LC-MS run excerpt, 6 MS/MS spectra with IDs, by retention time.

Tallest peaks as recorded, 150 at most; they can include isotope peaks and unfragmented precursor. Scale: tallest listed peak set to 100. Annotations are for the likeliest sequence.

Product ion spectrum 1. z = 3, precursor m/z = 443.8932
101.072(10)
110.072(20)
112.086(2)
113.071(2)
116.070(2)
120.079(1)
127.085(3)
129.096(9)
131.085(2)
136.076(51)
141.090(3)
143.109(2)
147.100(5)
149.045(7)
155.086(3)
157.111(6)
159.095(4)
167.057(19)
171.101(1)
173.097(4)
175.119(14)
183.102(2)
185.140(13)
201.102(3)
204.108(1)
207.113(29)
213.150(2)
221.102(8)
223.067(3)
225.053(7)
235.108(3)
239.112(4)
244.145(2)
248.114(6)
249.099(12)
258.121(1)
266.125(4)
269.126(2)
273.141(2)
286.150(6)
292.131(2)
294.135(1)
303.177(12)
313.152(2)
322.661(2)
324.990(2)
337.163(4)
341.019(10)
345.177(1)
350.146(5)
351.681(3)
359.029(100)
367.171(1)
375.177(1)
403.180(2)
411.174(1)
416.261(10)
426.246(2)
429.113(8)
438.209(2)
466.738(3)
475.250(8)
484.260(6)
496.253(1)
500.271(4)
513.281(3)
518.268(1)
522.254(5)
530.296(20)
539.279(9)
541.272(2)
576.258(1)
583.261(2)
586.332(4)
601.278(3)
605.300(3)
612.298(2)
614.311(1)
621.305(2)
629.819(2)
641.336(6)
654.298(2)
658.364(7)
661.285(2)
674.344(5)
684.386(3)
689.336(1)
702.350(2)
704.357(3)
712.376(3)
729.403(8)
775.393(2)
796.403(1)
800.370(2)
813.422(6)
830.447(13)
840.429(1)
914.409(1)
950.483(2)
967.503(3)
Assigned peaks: 175.119 [y1 +R], 303.177 [y2 +Q], 416.261 [y3 +L], 658.364 [y5 +QN], 729.403 [y6 +A], 830.447 [y7 +T], 967.503 [y8 +H], 484.260 [y8^2+], 629.819 [y10^2+ +YQ], 235.108 [b2 +AY], 601.278 [b5 +QHT], 800.370 [b7 +AQ], 914.409 [b8 +N], 286.150 [y2-NH3], 513.281 [y4-NH3], 641.336 [y5-NH3], 712.376 [y6-NH3], 813.422 [y7-NH3], 950.483 [y8-NH3], 475.250 [y8-H2O^2+], 539.279 [y9-H2O^2+], 621.305 [y10-NH3^2+], 583.261 [b5-H2O], 292.131 [b5-H2O^2+], 654.298 [b6-H2O], 207.113 [a2], 266.125 [int QH], 367.171 [int QHT], 438.209 [int QHTA], 101.072 [immonium Q], 110.072 [immonium H], 112.086 [immonium R-NH3], 136.076 [immonium Y]
ID: AYQHTAQNLQR
Estimated probability: 0.99
PTMs: none; Chemical formula: C56H88N20O18; Precursor mass error: -0.6 ppm; Bond coverage: 10 of 10; Neutral mass: 1328.658 Da; Order not fixed by the main ion series: none

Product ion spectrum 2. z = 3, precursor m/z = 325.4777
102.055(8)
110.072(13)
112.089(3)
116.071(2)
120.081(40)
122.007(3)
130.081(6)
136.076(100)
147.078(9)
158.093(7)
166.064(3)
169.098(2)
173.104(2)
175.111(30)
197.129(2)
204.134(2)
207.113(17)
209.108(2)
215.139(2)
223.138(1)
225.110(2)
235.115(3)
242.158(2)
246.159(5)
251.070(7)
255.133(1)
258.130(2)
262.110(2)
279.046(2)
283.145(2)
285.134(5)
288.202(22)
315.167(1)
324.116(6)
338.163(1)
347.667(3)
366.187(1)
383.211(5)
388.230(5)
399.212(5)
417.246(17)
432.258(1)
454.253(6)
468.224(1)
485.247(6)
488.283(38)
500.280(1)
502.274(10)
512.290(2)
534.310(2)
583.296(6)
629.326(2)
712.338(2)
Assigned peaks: 246.159 [y2 +AR], 454.253 [y4 +AH], 583.296 [y5 +E], 712.338 [y6 +E], 158.093 [y1-NH3], 366.187 [y3-NH3], 283.145 [y5-H2O^2+], 347.667 [y6-H2O^2+], 102.055 [immonium E], 110.072 [immonium H]
ID: IC(mmts)EEAHAR
Estimated probability: 0.90
PTMs: methylthio (MMTS) blocking on C2; Chemical formula: C38H63N13O13S2; Precursor mass error: +0.3 ppm; Bond coverage: 4 of 7; Source protein: 2-oxoglutarate dehydrogenase complex component E1 (OGDH, A0A8V0Z707); Species: Gallus gallus; Neutral mass: 973.411 Da; Order not fixed by the main ion series: I1-C2, A5-H6, A7-R8

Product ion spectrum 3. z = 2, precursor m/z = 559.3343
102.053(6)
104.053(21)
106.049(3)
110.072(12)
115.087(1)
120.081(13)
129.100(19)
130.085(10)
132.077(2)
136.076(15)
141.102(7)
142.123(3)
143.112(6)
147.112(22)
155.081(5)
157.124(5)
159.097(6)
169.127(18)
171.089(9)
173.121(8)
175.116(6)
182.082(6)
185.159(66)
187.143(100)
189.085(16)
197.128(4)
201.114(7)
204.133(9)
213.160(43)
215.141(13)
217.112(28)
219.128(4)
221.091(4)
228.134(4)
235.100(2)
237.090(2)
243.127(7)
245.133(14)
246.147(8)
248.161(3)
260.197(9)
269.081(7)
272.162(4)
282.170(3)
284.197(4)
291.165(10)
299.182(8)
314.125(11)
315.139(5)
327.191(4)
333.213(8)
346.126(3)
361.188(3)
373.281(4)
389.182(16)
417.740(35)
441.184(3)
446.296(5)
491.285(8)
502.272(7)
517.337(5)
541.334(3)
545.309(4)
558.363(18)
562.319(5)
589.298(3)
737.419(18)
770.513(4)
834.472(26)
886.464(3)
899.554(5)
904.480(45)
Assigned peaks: 147.112 [y1 +K], 333.213 [y3 +SV], 446.296 [y4 +I], 517.337 [y5 +A], 737.419 [y7 +GY], 834.472 [y8 +P], 417.740 [y8^2+], 213.160 [b2 +VI], 284.197 [b3 +A], 130.085 [y1-NH3], 272.162 [int AIS], 389.182 [int APGY], 589.298 [int PGYAIS], 136.076 [immonium Y]
ID: VIAPGYAISVK
Estimated probability: 0.99
PTMs: none; Chemical formula: C53H88N12O14; Precursor mass error: -0.2 ppm; Bond coverage: 7 of 10; Source protein: ATP binding cassette subfamily C member 3 (ABCC3, F1NM51); Species: Gallus gallus; Neutral mass: 1116.654 Da; Order not fixed by the main ion series: V1-I2, G5-Y6, S9-V10

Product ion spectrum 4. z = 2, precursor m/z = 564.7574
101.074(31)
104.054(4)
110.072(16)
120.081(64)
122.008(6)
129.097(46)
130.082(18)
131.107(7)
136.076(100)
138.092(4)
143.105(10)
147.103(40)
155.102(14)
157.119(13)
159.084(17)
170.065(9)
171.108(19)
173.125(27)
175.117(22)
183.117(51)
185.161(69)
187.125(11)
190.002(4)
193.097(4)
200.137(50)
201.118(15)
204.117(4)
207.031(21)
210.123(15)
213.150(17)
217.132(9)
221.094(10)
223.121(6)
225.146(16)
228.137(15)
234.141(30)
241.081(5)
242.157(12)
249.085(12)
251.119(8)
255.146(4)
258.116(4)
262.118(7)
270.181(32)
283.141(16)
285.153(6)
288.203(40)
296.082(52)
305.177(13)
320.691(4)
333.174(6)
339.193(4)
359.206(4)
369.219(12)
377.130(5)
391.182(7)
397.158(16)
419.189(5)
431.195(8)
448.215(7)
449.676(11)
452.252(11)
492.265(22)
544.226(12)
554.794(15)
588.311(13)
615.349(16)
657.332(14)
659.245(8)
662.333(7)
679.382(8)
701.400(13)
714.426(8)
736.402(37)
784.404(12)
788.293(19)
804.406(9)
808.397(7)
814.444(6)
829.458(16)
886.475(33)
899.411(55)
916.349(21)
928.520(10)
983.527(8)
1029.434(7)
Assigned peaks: 397.158 [y3 +TC(mmts)K], 544.226 [y4 +F], 659.245 [y5 +D], 788.293 [y6 +E], 916.349 [y7 +Q], 1029.434 [y8 +L], 449.676 [y7-H2O^2+], 452.252 [b4-H2O], 185.161 [a2], 120.081 [immonium F]
ID: VLQEDFTC(mmts)K
Estimated probability: 0.90
PTMs: methylthio (MMTS) blocking on C8; Chemical formula: C48H77N11O16S2; Precursor mass error: +1.0 ppm; Bond coverage: 6 of 8; Source protein: Low-density lipoprotein receptor-related protein 1 (LRP1, P98157); Species: Gallus gallus; Neutral mass: 1127.500 Da; Order not fixed by the main ion series: T7-K9

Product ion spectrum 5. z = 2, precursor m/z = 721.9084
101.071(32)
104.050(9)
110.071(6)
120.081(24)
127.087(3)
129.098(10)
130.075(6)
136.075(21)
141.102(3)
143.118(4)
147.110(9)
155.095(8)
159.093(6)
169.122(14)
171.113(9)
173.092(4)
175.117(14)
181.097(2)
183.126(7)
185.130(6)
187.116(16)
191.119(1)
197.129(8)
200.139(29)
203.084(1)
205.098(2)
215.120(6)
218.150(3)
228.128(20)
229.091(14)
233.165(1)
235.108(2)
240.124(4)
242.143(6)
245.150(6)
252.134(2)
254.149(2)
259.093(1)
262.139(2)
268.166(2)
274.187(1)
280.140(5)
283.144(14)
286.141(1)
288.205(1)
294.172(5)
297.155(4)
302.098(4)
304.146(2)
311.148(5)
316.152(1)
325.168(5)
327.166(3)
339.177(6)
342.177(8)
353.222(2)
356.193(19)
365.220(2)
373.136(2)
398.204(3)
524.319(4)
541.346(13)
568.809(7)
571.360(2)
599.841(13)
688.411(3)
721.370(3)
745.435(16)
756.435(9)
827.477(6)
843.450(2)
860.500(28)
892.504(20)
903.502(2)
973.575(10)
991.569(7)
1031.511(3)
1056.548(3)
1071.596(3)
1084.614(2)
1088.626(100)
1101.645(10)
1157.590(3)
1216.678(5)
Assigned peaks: 175.117 [y1 +R], 860.500 [y7], 973.575 [y8 +L], 1101.645 [y9 +Q], 229.091 [b2 +NN], 342.177 [b3 +L], 745.435 [y6-H2O], 1084.614 [y9-NH3], 903.502 [b8-H2O], 101.071 [immonium Q], 120.081 [immonium F]
ID: NNLQLPLQFLSR
Estimated probability: 0.90
PTMs: none; Chemical formula: C65H107N19O18; Precursor mass error: -1.3 ppm; Bond coverage: 5 of 11; Source protein: NPC intracellular cholesterol transporter 1 (NPC1, A0A8V0XI63); Species: Gallus gallus; Neutral mass: 1441.802 Da; Order not fixed by the main ion series: P6-S11

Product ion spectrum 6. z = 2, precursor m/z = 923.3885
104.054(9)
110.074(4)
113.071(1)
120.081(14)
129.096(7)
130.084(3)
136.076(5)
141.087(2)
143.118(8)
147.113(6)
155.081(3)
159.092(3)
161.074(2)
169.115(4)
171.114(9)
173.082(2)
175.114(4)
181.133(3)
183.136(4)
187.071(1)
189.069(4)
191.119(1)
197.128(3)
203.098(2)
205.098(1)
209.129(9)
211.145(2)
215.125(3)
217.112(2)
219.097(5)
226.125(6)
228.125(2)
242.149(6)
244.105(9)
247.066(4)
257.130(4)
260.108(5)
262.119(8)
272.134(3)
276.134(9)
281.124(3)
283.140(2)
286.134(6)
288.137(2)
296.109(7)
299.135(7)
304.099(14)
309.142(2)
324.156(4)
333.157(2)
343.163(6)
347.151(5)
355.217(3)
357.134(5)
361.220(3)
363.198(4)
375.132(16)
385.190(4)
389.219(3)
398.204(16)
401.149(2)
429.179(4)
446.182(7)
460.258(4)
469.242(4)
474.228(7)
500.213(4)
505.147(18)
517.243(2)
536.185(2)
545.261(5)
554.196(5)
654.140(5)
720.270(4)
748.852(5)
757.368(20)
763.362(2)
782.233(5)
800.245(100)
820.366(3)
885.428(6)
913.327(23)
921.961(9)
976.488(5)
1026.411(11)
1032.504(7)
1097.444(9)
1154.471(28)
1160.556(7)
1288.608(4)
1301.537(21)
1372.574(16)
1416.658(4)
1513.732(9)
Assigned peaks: 147.113 [y1 +K], 296.109 [y2 +C(mmts)], 554.196 [y4 +EE], 800.245 [y6 +PC(mmts)], 913.327 [y7 +L], 1026.411 [y8 +L], 1097.444 [y9 +A], 1154.471 [y10 +G], 1301.537 [y11 +F], 1372.574 [y12 +A], 171.114 [b2 +VA], 343.163 [b4 +DG], 820.366 [b9], 130.084 [y1-NH3], 536.185 [y4-H2O], 782.233 [y6-H2O], 143.118 [a2], 161.074 [int GM-CO], 187.071 [int AD], 189.069 [int GM], 205.098 [int FG], 211.145 [int LP], 242.149 [int GAL], 260.108 [int GMA], 276.134 [int AFG], 304.099 [int DGM], 375.132 [int ADGM], 389.219 [int FGAL], 654.140 [int PC(mmts)EEC(mmts)], 104.054 [immonium M], 120.081 [immonium F]
ID: VADGMAFGALLPC(mmts)EEC(mmts)K
Estimated probability: 0.99
PTMs: methylthio (MMTS) blocking on C13 and methylthio (MMTS) blocking on C16; Chemical formula: C77H124N18O24S5; Precursor mass error: -0.8 ppm; Bond coverage: 12 of 16; Source protein: Poly [ADP-ribose] polymerase 1 (PARP1, P26446); Species: Gallus gallus; Neutral mass: 1844.762 Da; Order not fixed by the main ion series: V1-A2, D3-G4, P12-C13

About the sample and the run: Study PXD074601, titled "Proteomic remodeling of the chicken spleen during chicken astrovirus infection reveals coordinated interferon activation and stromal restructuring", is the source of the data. The sample derives from Gallus gallus. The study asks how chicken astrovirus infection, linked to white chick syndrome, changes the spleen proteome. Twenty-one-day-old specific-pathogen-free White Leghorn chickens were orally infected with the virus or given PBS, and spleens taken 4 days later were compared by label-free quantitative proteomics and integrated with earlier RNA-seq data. Recorded for this sample: strain: specific-pathogen-free White Leghorn; material: spleen; time: 4 days post-infection. enzyme=trypsin. Measured on Q Exactive.